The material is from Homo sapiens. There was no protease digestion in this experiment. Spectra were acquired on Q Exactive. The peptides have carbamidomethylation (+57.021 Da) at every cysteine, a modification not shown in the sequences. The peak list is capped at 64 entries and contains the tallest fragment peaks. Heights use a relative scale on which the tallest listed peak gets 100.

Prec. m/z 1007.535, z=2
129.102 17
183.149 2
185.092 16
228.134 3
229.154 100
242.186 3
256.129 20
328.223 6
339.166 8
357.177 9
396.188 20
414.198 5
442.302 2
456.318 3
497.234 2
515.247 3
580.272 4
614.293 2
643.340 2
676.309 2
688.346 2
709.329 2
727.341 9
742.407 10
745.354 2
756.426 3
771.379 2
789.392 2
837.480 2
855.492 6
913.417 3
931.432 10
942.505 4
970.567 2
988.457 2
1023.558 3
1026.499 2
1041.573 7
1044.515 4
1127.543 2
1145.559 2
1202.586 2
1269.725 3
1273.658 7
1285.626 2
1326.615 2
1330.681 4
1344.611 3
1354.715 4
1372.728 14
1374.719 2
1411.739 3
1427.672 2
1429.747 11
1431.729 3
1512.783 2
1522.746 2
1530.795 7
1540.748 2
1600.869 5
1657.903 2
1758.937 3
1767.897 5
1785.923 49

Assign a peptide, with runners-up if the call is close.
[Acetyl]-AAATGPSFWLGNETLKVPL (confidence 99%)

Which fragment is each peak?
229.154 (y2) | 1785.923 (b17) | 396.188 (b5-H2O) | 256.129 (b3) | 185.092 (b2) | 931.432 (b9) | 357.177 (b4) | 727.341 (b8-H2O) | 339.166 (b4-H2O) | 328.223 (y3) | 1767.897 (b17-H2O) | 1600.869 (y14) | 414.198 (b5) | 580.272 (b7-H2O) | 942.505 (y18-NH3++) | 1044.515 (b10) | 456.318 (y4) | 1758.937 (y16) | 228.134 (a3) | 1344.611 (b13) | 242.186 (internal LK) | 913.417 (b9-H2O) | 1269.725 (y11) | 688.346 (internal PSFWLG) | 745.354 (b8) | 1540.748 (b15-H2O) | 442.302 (internal TLKV) | 1427.672 (b14-H2O) | 1326.615 (b13-H2O) | 1026.499 (b10-H2O) | 1657.903 (y15) | 970.567 (y9)